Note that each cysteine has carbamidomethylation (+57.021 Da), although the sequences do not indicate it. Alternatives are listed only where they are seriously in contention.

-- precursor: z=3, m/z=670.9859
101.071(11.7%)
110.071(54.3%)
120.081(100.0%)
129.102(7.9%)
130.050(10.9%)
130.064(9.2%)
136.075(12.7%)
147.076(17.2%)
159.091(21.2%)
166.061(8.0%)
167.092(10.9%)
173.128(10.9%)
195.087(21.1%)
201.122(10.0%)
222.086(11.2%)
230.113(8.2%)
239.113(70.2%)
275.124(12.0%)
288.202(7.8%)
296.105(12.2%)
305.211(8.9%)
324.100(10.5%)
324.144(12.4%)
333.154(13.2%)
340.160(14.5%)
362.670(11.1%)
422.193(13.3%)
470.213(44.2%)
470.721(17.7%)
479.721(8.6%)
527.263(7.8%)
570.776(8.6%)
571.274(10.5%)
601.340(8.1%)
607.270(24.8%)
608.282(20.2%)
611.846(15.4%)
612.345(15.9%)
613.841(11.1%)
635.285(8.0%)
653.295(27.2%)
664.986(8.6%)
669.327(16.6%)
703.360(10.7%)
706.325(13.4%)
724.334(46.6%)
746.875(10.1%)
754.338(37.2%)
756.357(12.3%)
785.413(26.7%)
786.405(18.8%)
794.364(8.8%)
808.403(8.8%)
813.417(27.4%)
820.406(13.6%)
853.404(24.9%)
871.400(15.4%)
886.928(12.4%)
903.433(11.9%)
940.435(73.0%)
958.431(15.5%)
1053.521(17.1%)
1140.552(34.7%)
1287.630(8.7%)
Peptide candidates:
  THTQGQAFSLSVFHHWQ (0.99)
Molecular formula: C92H127N27O25
Mass error: -6.8 ppm
Backbone bonds with an ion: 13 of 16
Taxon: Homo sapiens
Neutral mass: 2009.936 Da
Order taken from the database: T1-H2, Q4-Q6
Marked peaks:
120.081: immonium F
940.435: y7
239.113: b2
110.071: immonium H
724.334: b7
470.213: y3
754.338: y5
1140.552: y9
653.295: b6
853.404: y6
607.270: y4
159.091: immonium W
470.721: y7++
147.076: y1
1053.521: y8
958.431: b9
871.400: b8
340.160: b3
706.325: b7-H2O
422.193: int FHH
333.154: y2
324.144: int HW
886.928: y15++
275.124: int HH
101.071: immonium Q
362.670: b7++
130.050: y1-NH3
173.128: int SL-CO
571.274: y9++ isotope
201.122: int SL
1287.630: y10
479.721: b9++
664.986: p-H2O+++
570.776: y9++
230.113: int TQ
635.285: b6-H2O
527.263: y8++

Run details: Source organism: Homo sapiens. The sample: material: cultured cells; method: SILAC triplex (light, medium, heavy), Q Exactive HCD DDA; mixed cell types: embryonic stem cells, embryonic stem cell-derived MSC, bone marrow-derived MSC; extract: chromatin-bound protein fraction; fraction: 8. Note that fragmentation was by HCD.